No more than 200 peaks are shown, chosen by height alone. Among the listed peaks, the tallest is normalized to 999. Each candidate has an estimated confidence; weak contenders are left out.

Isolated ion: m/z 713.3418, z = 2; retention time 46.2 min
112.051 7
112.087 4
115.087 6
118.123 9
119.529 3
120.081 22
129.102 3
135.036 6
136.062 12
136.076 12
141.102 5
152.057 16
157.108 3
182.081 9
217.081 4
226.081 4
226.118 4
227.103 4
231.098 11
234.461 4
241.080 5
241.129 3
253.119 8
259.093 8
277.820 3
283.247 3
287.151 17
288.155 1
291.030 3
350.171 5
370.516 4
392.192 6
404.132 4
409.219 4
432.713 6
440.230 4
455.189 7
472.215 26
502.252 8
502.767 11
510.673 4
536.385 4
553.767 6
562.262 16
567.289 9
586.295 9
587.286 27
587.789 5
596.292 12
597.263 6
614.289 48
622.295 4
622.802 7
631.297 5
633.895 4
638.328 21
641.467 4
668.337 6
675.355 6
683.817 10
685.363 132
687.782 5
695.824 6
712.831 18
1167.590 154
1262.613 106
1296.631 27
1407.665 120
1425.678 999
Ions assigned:
182.081 → y1
253.119 → y2
409.219 → y3
567.289 → y5
638.328 → y6
432.713 → y8 2+
1167.590 → y10
1296.631 → y11
259.093 → b2
562.262 → b4
587.286 → b10 2+
622.802 → b11 2+
392.192 → y3-NH3
502.252 → y9-NH3 2+
241.080 → b2-H2O
614.289 → b11-NH3 2+
231.098 → a2
1425.678 → parent
112.087 → immonium R-NH3
120.081 → immonium F
136.076 → immonium Y
587.789 → b10 2+ M+1
Sequence: EEFRPEASARAY
Confidence: probable, 90%
Next best: none close
Modifications: none
Molecular formula: C62H92N18O21
Theoretical neutral mass: 1424.6684 Da
Precursor error: +0.4 ppm
Backbone bonds with an ion: 8 of 11
Order not fixed by the main ion series: F3-R4, P5-E6, S8-A9

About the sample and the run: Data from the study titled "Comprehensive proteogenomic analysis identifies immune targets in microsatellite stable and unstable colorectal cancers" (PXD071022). This one is from Homo sapiens. Sample conditions: material: primary tumor tissue (sigmoid colon); clinical group: colon adenocarcinoma; extract: HLA class I peptides (W6/32 immunoprecipitation). Note that the peptides were measured with no protease digestion. Spectra were acquired on Orbitrap Ascend.